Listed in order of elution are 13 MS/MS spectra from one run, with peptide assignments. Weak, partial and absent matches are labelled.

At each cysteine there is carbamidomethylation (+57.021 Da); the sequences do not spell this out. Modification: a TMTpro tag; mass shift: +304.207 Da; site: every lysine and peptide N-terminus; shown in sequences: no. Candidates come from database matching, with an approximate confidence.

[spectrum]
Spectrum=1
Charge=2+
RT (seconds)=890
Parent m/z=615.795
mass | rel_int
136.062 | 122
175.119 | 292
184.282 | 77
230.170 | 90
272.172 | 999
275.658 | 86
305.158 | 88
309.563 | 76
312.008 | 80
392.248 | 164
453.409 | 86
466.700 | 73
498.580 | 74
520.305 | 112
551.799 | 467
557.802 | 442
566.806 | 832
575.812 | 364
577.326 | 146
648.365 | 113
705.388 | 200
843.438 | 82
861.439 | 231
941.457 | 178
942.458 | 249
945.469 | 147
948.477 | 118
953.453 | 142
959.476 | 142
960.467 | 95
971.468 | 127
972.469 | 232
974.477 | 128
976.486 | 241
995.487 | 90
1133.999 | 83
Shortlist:
1. SQGAGSS[Phospho]PR [95%]
Backbone bonds with an ion: 7 of 8
Residues the ladder does not order: S6-S7
Annotated peaks: 175.119 = y1, 272.172 = y2, 392.248 = b1, 520.305 = b2, 566.806 = parent-H3PO4(2+), 577.326 = b3, 648.365 = b4, 705.388 = b5, 861.439 = b7-H3PO4

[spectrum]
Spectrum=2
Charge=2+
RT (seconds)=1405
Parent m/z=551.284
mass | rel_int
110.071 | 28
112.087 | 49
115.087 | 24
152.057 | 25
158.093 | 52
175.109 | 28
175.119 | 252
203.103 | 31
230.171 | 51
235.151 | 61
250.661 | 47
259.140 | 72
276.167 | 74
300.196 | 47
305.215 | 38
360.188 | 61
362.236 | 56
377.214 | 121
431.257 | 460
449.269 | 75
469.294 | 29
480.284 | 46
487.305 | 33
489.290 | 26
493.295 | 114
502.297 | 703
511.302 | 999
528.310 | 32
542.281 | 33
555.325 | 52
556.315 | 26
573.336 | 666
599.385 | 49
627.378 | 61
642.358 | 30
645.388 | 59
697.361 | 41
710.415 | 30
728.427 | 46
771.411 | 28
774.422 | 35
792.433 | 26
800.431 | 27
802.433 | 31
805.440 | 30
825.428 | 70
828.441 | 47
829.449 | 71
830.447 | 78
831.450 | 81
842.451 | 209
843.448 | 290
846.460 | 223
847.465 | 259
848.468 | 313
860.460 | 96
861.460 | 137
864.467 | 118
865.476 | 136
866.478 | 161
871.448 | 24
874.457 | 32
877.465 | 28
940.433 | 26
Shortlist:
1. GS[Phospho]PVTTR [99%]
Backbone bonds with an ion: 5 of 6
Residues the ladder does not order: P3-V4
Annotated peaks: 112.087 = R-NH3 immonium, 158.093 = y1-NH3, 175.119 = y1, 259.140 = y2-NH3, 276.167 = y2, 305.215 = tag ion, 360.188 = y3-NH3, 362.236 = b1, 377.214 = y3, 431.257 = b2-H3PO4, 502.297 = parent-H3PO4(2+), 528.310 = b3-H3PO4, 542.281 = parent-H2O(2+), 555.325 = y5-H2O, 556.315 = y5-NH3, 573.336 = y5, 627.378 = b4-H3PO4, 642.358 = y6-H3PO4, 728.427 = b5-H3PO4

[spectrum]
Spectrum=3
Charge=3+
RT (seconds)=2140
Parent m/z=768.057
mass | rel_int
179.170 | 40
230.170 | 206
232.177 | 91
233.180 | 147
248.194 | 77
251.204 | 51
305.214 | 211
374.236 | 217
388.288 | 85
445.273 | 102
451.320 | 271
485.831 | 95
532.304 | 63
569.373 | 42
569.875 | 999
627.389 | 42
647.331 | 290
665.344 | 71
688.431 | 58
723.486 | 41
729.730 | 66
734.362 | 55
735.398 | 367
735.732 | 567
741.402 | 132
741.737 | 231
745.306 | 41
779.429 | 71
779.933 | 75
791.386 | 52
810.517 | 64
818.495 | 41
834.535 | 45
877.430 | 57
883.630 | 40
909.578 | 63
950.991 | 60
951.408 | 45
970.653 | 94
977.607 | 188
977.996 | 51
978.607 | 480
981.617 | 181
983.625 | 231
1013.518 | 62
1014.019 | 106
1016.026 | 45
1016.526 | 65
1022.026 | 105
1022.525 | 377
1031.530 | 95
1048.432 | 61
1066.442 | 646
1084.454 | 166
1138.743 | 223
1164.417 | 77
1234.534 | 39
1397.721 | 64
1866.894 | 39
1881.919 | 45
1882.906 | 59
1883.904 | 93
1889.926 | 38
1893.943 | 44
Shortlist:
1. S[Phospho]ASDSGCDPASKK [90%]
2. SAS[Phospho]DSGCDPASKK [5%]
Same sequence; the site is what is uncertain.
Backbone bonds with an ion: 5 of 12
Residues the ladder does not order: S1-D4, S5-C7, P9-A10, S11-K12
Annotated peaks, assuming the first: 305.214 = tag ion, 445.273 = b2-H3PO4, 451.320 = y1, 485.831 = y3(2+), 532.304 = b3-H3PO4, 569.875 = y5(2+), 627.389 = y6(2+), 647.331 = b4-H3PO4, 688.431 = internal PASK, 734.362 = b5-H3PO4, 735.398 = parent-H3PO4(3+), 735.732 = parent-H3PO4(3+)+i, 745.306 = b4, 779.429 = y9(2+), 779.933 = y9(2+)+i, 791.386 = b6-H3PO4, 877.430 = b12-H3PO4(2+), 951.408 = b7-H3PO4, 970.653 = y3, 1066.442 = b8-H3PO4, 1138.743 = y5, 1164.417 = b8, 1234.534 = b10-H3PO4

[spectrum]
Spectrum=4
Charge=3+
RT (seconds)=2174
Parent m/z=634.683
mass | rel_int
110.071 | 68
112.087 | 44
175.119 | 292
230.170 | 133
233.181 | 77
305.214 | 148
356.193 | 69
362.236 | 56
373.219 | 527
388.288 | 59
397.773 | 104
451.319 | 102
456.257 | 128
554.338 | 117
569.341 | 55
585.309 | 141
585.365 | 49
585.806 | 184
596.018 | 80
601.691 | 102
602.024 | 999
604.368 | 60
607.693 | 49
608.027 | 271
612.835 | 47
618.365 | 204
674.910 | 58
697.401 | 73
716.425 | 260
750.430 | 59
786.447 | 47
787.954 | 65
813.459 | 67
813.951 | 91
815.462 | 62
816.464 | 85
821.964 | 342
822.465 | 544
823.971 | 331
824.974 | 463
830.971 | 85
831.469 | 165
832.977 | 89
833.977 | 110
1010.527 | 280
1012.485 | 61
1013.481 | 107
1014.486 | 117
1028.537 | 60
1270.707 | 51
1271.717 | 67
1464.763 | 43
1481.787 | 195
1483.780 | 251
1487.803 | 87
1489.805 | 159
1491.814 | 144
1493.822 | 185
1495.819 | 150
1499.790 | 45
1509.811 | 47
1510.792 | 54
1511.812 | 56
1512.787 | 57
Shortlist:
1. GKPSEQLT[Phospho]PTR [99%]
Backbone bonds with an ion: 8 of 10
Residues the ladder does not order: P3-E5
Annotated peaks: 112.087 = R-NH3 immonium, 175.119 = y1, 305.214 = tag ion, 356.193 = y3-NH3, 362.236 = b1, 373.219 = y3, 397.773 = b2(2+), 456.257 = y4-H3PO4, 554.338 = b5(2+), 569.341 = y5-H3PO4, 602.024 = parent-H3PO4(3+), 618.365 = b6(2+), 674.910 = b7(2+), 697.401 = y6-H3PO4, 716.425 = b8-H3PO4(2+), 813.951 = b9(2+), 1010.527 = y9-H3PO4, 1511.812 = b8-H2O, 1512.787 = b8-NH3

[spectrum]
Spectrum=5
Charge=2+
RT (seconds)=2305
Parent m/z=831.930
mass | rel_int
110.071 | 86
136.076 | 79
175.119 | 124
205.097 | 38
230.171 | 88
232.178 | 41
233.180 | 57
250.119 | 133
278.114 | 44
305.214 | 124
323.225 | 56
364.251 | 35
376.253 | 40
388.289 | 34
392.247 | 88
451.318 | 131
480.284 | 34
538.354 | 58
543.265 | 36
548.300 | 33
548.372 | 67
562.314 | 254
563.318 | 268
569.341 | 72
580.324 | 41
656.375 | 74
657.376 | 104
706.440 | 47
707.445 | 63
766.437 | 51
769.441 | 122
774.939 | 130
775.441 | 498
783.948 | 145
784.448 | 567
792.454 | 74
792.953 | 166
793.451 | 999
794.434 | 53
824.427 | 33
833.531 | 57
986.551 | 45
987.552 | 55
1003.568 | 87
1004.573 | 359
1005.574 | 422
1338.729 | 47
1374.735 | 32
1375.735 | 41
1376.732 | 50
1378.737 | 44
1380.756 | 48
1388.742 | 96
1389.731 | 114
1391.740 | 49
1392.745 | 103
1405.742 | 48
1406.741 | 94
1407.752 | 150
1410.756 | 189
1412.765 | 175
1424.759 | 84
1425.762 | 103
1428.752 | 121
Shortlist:
1. SST[Phospho]PLHSPSPIR [45%]
2. SS[Phospho]TPLHSPSPIR [40%]
Same sequence; the site is what is uncertain.
Annotated peaks, assuming the first: 110.071 = H immonium, 175.119 = y1, 305.214 = tag ion, 364.251 = a1, 392.247 = b1, 562.314 = b3-H3PO4, 569.341 = y5, 656.375 = y6, 986.551 = y9-NH3, 987.552 = y9-NH3+i, 1003.568 = y9

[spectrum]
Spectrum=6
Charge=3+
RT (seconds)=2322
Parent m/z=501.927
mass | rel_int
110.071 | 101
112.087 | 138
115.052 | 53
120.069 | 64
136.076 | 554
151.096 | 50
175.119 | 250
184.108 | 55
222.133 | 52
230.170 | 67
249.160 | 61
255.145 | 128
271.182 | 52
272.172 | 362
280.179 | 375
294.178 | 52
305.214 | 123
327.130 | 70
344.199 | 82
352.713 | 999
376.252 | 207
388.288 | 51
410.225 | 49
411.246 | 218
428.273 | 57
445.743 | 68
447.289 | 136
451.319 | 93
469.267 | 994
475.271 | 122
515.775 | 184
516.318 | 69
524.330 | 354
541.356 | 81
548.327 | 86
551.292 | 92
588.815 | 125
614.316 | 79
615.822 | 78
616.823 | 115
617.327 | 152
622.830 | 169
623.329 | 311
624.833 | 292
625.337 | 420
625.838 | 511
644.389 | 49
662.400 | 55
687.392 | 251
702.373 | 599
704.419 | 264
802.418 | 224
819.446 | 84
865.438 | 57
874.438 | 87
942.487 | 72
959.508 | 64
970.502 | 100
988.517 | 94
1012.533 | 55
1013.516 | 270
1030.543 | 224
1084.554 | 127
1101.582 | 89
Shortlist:
1. AAS[Phospho]ADYLRPR [99%]
Backbone bonds with an ion: 9 of 9
Residues the ladder does not order: none
Annotated peaks: 112.087 = R-NH3 immonium, 136.076 = Y immonium, 175.119 = y1, 255.145 = y2-NH3, 271.182 = y4(2+), 272.172 = y2, 305.214 = tag ion, 344.199 = y5-NH3(2+), 352.713 = y5(2+), 376.252 = b1, 410.225 = y6(2+), 411.246 = y3-NH3, 428.273 = y3, 445.743 = y7(2+), 447.289 = b2, 469.267 = parent-H3PO4(3+), 515.775 = y9-H3PO4(2+), 524.330 = y4-NH3, 541.356 = y4, 687.392 = y5-NH3, 702.373 = b5-H3PO4, 704.419 = y5, 802.418 = y6-NH3, 819.446 = y6, 865.438 = b6-H3PO4, 959.508 = y8-H3PO4, 1030.543 = y9-H3PO4

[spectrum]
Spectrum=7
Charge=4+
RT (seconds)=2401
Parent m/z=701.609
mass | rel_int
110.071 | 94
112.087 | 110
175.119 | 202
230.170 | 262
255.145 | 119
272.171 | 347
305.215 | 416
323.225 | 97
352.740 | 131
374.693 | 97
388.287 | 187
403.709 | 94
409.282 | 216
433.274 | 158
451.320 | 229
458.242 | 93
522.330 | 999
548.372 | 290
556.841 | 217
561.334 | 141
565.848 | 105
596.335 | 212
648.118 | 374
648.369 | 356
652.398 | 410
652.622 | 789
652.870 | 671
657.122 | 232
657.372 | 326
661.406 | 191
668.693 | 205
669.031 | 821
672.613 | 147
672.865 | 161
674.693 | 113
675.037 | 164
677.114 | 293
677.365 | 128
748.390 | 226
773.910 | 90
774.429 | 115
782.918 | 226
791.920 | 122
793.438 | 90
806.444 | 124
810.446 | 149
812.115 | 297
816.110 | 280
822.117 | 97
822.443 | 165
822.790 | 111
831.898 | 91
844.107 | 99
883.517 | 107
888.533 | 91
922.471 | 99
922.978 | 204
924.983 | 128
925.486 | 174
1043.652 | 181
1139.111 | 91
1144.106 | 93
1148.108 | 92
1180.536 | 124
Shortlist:
1. QQSSS[Phospho]SKGDS[Phospho]PELKPR [35%]
2. QQSS[Phospho]SSKGDS[Phospho]PELKPR [30%]
3. QQSSSS[Phospho]KGDS[Phospho]PELKPR [15%]
Same sequence; the site is what is uncertain.
Annotated peaks, assuming the first: 112.087 = R-NH3 immonium, 175.119 = y1, 255.145 = y2-NH3, 272.171 = y2, 305.215 = tag ion, 352.740 = y3(2+), 409.282 = y4(2+), 433.274 = b1, 522.330 = y6(2+), 556.841 = y7-H3PO4(2+), 561.334 = b2, 648.369 = b3, 677.114 = parent-H3PO4(4+), 677.365 = parent-H3PO4(4+)+i, 831.898 = b10-H3PO4(2+), 1043.652 = y6

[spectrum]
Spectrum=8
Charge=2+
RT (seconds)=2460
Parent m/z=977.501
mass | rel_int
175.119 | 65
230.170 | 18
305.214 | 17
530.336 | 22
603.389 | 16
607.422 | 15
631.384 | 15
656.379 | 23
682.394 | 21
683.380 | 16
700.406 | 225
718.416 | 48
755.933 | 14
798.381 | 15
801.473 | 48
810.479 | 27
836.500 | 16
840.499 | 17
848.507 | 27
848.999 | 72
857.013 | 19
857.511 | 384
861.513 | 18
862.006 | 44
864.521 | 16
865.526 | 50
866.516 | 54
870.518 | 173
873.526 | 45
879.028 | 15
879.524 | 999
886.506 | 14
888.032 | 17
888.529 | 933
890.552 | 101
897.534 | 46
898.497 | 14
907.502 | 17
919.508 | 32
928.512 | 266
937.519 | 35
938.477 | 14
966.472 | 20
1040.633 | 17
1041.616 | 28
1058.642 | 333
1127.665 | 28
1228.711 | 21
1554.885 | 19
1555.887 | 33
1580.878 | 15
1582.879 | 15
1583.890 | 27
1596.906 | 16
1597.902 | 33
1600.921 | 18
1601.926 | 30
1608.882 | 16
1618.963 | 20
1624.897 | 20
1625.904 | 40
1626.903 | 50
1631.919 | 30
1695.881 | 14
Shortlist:
1. S[Phospho]RTS[Phospho]PAPWKR [99%]
Backbone bonds with an ion: 4 of 9
Residues the ladder does not order: S1-S4, P5-A6, P7-W8
Annotated peaks: 175.119 = y1, 305.214 = tag ion, 530.336 = b2-H3PO4, 607.422 = y2, 631.384 = b3-H3PO4, 798.381 = b4-H3PO4, 873.526 = y4-NH3, 890.552 = y4, 928.512 = parent-H3PO4(2+), 966.472 = b6-H3PO4, 1041.616 = y6-NH3, 1058.642 = y6, 1127.665 = y7-H3PO4, 1228.711 = y8-H3PO4

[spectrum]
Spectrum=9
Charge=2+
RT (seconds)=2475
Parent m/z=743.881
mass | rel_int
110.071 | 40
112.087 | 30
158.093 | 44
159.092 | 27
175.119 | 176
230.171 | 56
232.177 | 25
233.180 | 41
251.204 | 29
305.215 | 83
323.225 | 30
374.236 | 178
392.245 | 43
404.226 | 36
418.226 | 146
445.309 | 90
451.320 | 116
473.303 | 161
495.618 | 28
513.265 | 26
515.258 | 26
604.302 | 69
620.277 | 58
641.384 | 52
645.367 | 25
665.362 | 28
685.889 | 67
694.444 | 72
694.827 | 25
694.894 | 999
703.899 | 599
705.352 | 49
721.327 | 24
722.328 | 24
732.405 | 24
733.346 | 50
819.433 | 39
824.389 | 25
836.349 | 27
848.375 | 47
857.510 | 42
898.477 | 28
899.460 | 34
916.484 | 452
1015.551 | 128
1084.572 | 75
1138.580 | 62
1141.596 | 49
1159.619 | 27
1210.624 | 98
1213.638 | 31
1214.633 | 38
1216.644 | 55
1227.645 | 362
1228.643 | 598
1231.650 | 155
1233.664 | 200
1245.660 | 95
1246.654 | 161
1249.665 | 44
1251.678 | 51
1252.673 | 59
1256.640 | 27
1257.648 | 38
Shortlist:
1. S[Phospho]VPSSLQASAR [99%]
Backbone bonds with an ion: 7 of 10
Residues the ladder does not order: L6-Q7, A8-A10
Annotated peaks: 112.087 = R-NH3 immonium, 158.093 = y1-NH3, 175.119 = y1, 305.215 = tag ion, 404.226 = y4, 473.303 = b2-H3PO4, 513.265 = internal PSSLQ, 515.258 = y5-NH3, 645.367 = y6, 694.894 = parent-H3PO4(2+), 732.405 = y7, 819.433 = y8, 824.389 = b5-H2O, 857.510 = b6-H3PO4, 898.477 = y9-H2O, 899.460 = y9-NH3, 916.484 = y9, 1015.551 = y10

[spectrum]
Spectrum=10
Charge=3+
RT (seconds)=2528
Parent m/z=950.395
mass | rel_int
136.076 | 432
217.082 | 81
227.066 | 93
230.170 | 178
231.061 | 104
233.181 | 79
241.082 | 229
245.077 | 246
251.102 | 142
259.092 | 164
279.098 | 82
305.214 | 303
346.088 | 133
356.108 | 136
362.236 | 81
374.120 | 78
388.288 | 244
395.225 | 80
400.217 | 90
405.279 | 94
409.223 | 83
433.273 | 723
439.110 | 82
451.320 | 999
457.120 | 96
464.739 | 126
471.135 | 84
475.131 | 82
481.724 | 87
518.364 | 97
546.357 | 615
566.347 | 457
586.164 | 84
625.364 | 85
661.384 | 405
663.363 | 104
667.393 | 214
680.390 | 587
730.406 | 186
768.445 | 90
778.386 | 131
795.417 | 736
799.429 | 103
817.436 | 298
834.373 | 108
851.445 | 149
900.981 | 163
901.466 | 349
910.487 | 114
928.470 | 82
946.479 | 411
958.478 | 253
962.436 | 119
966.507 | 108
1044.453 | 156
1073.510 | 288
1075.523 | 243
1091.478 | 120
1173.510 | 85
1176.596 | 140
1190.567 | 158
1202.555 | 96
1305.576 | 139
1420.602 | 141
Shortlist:
1. QIDS[Phospho]SEEDDDEEDYDNDK [90%]
2. QIDSS[Phospho]EEDDDEEDYDNDK [10%]
Same sequence; the site is what is uncertain.
Backbone bonds with an ion: 12 of 17
Residues the ladder does not order: S4-E6, D8-E11
Annotated peaks, assuming the first: 136.076 = Y immonium, 217.082 = internal SE, 227.066 = internal ED-H2O, 231.061 = internal DD, 241.082 = internal EE-H2O, 245.077 = internal ED, 251.102 = internal DY-CO, 259.092 = internal EE, 279.098 = internal DY, 305.214 = tag ion, 346.088 = internal DDD, 356.108 = internal EED-H2O, 374.120 = internal EED, 405.279 = a1, 433.273 = b1, 451.320 = y1, 475.131 = internal EDDD, 518.364 = a2, 546.357 = b2, 566.347 = y2, 661.384 = b3, 663.363 = y3-NH3, 680.390 = y3, 730.406 = b4-H3PO4, 778.386 = y4-NH3, 795.417 = y4, 817.436 = b5-H3PO4, 946.479 = b6-H3PO4, 958.478 = y5, 1044.453 = b6, 1073.510 = y6, 1075.523 = b7-H3PO4, 1173.510 = b7, 1202.555 = y7, 1305.576 = b9-H3PO4, 1420.602 = b10-H3PO4

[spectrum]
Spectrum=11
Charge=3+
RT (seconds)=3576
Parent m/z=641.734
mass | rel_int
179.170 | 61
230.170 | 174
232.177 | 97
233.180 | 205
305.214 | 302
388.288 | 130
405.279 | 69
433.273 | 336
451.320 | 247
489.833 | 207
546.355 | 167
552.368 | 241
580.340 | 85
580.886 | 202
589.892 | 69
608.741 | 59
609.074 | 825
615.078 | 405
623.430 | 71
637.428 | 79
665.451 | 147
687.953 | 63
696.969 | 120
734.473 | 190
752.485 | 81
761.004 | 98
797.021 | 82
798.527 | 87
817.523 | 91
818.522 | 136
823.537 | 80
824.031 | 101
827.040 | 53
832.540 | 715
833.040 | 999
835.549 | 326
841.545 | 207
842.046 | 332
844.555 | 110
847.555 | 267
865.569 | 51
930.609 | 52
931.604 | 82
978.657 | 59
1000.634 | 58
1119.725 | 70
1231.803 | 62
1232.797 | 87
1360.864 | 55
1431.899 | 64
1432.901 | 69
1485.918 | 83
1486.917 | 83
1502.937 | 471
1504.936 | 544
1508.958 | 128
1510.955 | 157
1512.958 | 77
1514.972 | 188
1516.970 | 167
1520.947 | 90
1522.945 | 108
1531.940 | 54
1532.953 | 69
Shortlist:
1. QLKLS[Phospho]ITK [99%]
Backbone bonds with an ion: 6 of 7
Residues the ladder does not order: L4-S5
Annotated peaks: 305.214 = tag ion, 405.279 = a1, 433.273 = b1, 451.320 = y1, 489.833 = b3(2+), 546.355 = b2, 552.368 = y2, 580.886 = b5-H3PO4(2+), 609.074 = parent-H3PO4(3+), 637.428 = b6-H3PO4(2+), 665.451 = y3, 687.953 = b7-H3PO4(2+), 696.969 = y7-H3PO4(2+), 734.473 = y4-H3PO4, 847.555 = y5-H3PO4, 978.657 = b3

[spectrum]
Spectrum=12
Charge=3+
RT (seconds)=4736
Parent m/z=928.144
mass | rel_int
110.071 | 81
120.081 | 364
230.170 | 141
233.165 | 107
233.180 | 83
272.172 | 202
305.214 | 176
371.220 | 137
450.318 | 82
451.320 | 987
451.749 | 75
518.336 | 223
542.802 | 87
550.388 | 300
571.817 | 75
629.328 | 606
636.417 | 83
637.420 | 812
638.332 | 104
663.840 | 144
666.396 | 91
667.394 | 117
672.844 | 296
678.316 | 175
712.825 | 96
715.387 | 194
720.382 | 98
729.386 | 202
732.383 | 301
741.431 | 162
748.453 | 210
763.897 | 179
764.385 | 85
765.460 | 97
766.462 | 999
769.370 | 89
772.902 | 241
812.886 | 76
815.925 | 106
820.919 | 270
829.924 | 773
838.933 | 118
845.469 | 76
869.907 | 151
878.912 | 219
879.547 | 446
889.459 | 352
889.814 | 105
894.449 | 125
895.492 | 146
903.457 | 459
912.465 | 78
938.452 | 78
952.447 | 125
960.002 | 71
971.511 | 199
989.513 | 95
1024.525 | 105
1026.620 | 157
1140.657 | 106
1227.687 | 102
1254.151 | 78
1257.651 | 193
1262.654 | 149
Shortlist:
1. GRPGS[Phospho]GTSGVDSLSNFIESVK [85%]
2. GRPGSGTS[Phospho]GVDSLSNFIESVK [10%]
Same sequence; the site is what is uncertain.
Backbone bonds with an ion: 10 of 20
Residues the ladder does not order: G1-R2, P3-D11, S12-L13
Annotated peaks, assuming the first: 120.081 = F immonium, 305.214 = tag ion, 371.220 = b5-H3PO4(2+), 451.320 = y1, 518.336 = b2, 550.388 = y2, 571.817 = b10-H3PO4(2+), 629.328 = b11-H3PO4(2+), 637.420 = y3, 672.844 = b12-H3PO4(2+), 678.316 = b11(2+), 712.825 = b12-H2O(2+), 729.386 = b13-H3PO4(2+), 741.431 = b5-H3PO4, 748.453 = y4-H2O, 766.462 = y4, 769.370 = b13-H2O(2+), 772.902 = b14-H3PO4(2+), 812.886 = b14-H2O(2+), 829.924 = b15-H3PO4(2+), 869.907 = b15-H2O(2+), 878.912 = b15(2+), 879.547 = y5, 895.492 = parent-H3PO4(3+), 903.457 = b16-H3PO4(2+), 952.447 = b16(2+), 960.002 = b17-H3PO4(2+), 1024.525 = b18-H3PO4(2+), 1026.620 = y6, 1140.657 = y7, 1227.687 = y8, 1257.651 = b11-H3PO4

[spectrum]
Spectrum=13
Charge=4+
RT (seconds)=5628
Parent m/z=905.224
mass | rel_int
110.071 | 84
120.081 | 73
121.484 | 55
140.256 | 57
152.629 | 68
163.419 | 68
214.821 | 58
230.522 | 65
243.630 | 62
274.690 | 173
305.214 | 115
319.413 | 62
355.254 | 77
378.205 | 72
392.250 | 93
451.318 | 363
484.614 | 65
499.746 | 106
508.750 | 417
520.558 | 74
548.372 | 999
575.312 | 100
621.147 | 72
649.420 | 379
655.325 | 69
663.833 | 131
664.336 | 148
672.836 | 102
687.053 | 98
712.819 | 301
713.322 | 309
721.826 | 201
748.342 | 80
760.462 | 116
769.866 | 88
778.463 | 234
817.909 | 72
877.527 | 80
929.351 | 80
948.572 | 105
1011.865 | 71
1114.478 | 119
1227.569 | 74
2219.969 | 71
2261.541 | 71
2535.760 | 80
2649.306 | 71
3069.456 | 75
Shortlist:
1. SGS[Phospho]GPTQDLNTILLTSAQLSSDVAVETPK [75%]
2. SGSGPT[Phospho]QDLNTILLTSAQLSSDVAVETPK [15%]
Same sequence; the site is what is uncertain.
Annotated peaks, assuming the first: 274.690 = y2(2+), 305.214 = tag ion, 392.250 = b1, 451.318 = y1, 548.372 = y2, 575.312 = b4-H3PO4, 649.420 = y3, 760.462 = y4-H2O, 778.463 = y4, 877.527 = y5, 948.572 = y6, 1114.478 = b8, 1227.569 = b9

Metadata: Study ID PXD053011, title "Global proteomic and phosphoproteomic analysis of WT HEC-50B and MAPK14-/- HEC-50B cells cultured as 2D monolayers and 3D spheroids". This one is from Homo sapiens. Conditions of this sample: strain: HEC-50B; material: cells; time: 12 days culture; extract: phosphopeptides (Fe-NTA enrichment); mixed conditions: wild type and MAPK14 knockout, 2D monolayer and 3D spheroid; fraction: 1. The sample was digested using trypsin. Tandem mass spectra were obtained on Orbitrap Exploris 480 by means of HCD fragmentation.